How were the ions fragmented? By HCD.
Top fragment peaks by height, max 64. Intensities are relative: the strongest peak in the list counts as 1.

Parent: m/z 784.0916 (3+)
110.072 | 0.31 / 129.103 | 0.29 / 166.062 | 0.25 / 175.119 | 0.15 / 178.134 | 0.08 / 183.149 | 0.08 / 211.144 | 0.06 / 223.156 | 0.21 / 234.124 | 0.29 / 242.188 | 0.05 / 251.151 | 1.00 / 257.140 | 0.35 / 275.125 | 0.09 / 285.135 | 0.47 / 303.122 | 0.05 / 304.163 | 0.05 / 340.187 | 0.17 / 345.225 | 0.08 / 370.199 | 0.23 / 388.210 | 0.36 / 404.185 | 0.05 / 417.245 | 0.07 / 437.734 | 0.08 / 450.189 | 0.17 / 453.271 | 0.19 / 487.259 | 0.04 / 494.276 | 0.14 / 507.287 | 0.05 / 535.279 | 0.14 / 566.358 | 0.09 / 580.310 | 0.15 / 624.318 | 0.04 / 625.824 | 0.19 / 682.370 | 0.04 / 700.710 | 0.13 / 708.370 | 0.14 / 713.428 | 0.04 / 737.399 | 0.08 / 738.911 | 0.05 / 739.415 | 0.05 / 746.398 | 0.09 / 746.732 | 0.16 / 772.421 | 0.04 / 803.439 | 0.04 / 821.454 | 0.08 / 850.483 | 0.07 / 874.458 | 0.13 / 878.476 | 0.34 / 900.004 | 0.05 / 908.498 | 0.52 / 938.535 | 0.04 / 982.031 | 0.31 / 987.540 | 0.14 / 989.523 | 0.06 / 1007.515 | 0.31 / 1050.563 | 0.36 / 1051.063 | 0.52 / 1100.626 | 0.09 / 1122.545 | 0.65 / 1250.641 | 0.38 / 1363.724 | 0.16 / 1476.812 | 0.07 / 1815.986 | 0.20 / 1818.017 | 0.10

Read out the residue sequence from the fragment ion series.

The precursor appears at m/z 784.0916 with charge 3+; its neutral mass is 2349.253 Da.

y series, read from the C-terminus, beginning at water plus a proton (19.018):
y1 175.119: +156.101 = R
y2 304.163: +129.044 = E
y3 417.245: +113.082 = L/I
y4 580.310: +163.065 = Y
y5 708.370: +128.060 = Q
y6 821.454: +113.084 = L/I
y7 878.476: +57.022 = G
y8 1007.515: +129.039 = E
y9 1122.545: +115.030 = D
y10 1250.641: +128.096 = K
y11 1363.724: +113.083 = L/I
y12 1476.812: +113.088 = L/I
y? 1815.986: +339.174 = a gap, not read here
Spacing between the final y ion and MH+: 534.27 = a gap, not read here

b-ion ladder, read starting at the N-terminus, from a single proton (1.007):
b2 251.151: +250.144 = tentatively H + L/I, order unknown
b3 388.210: +137.059 = H
b4 535.279: +147.069 = F
b? 874.458: +339.179 = a gap, not read here
b? 987.540: +113.082 = L/I
b? 1100.626: +113.086 = L/I

Reading, N- to C-terminus: {250.144}HF{339.179}LLKDEGLQYLER (unresolved stretches are given as masses). I and L are not distinguished.

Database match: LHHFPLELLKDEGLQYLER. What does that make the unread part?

LH weighs 250.143, for the gap of 250.144.
PLE weighs 339.179, for the gap of 339.179.
The peptide's calculated mass is 2349.248 Da.

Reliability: 0.99
Peak annotations: 175.119 -> y1, 304.163 -> y2, 417.245 -> y3, 580.310 -> y4, 708.370 -> y5, 821.454 -> y6, 878.476 -> y7, 1007.515 -> y8, 1122.545 -> y9, 1250.641 -> y10, 625.824 -> y10++, 1363.724 -> y11, 682.370 -> y11++, 1476.812 -> y12, 738.911 -> y12++, 1815.986 -> y15, 908.498 -> y15++, 982.031 -> y16++, 1050.563 -> y17++, 700.710 -> y17+++, 746.398 -> y18+++, 251.151 -> b2, 388.210 -> b3, 535.279 -> b4, 874.458 -> b7, 437.734 -> b7++, 987.540 -> b8, 494.276 -> b8++, 1100.626 -> b9, 370.199 -> b3-H2O, 223.156 -> a2, 507.287 -> a4, 183.149 -> int PL-CO, 211.144 -> int PL, 242.188 -> int LK, 257.140 -> int HF-CO, 275.125 -> int HH, 285.135 -> int HF, 340.187 -> int PLE, 453.271 -> int PLEL, 487.259 -> int FPLE, 566.358 -> int PLELL, 110.072 -> imm(H), 739.415 -> y12++ M+1, 746.732 -> y18+++ M+1, 1051.063 -> y17++ M+1